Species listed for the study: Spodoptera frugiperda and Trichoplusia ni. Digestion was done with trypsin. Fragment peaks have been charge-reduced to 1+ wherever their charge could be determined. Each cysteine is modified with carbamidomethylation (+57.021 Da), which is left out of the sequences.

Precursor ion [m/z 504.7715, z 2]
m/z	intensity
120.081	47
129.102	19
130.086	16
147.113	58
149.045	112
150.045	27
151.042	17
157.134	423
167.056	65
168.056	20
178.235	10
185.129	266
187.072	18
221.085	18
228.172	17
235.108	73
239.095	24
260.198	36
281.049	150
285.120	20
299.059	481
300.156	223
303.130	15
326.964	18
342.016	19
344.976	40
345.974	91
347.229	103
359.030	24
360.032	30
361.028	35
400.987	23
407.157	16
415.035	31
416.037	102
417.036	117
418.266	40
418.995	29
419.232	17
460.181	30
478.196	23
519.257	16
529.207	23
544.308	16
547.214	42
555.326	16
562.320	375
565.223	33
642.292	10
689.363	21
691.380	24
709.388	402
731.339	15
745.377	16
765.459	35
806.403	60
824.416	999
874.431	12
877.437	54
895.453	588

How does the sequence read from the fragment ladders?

For precursor m/z 504.7715 and charge 2+: neutral mass 1007.528 Da.

y ladder (C-terminus first), start = water + proton (19.018):
y1 147.113: +128.095 = K
y2 260.198: +113.085 = L/I
y3 347.229: +87.031 = S
y4 418.266: +71.037 = A
y6 562.320: +144.054 = a mass that would fit G + S
y7 709.388: +147.068 = F
y8 824.416: +115.028 = D
y9 895.453: +71.037 = A
Last y -> MH+ (whole peptide): 113.08 = L/I

Here is the b series, read from the N-terminus and starting from a proton (1.007):
b2 185.129: +184.122 = a mass that would fit A + L/I
b3 300.156: +115.027 = D

Result: LADF{144.054}ASLK, incomplete where a mass is shown. Mass does not tell L from I, so L stands for either.

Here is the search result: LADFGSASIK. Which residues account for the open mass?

The gap of 144.054 is GS, calculated 144.053.
Calculated mass 1007.529 Da; observed 1007.528 Da.

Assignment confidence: very strong
Peak identities:
824.416  y8
895.453  y9
157.134  a2
709.388  y7
562.320  y6
185.129  b2
300.156  b3
347.229  y3
806.403  y8-H2O
147.113  y1
877.437  y9-H2O
120.081  imm. F
418.266  y4
260.198  y2
691.380  y7-H2O
129.102  y1-H2O
187.072  internal AD
130.086  y1-NH3
544.308  y6-H2O
407.157  internal DFGS
303.130  internal GSAS
731.339  b8-H2O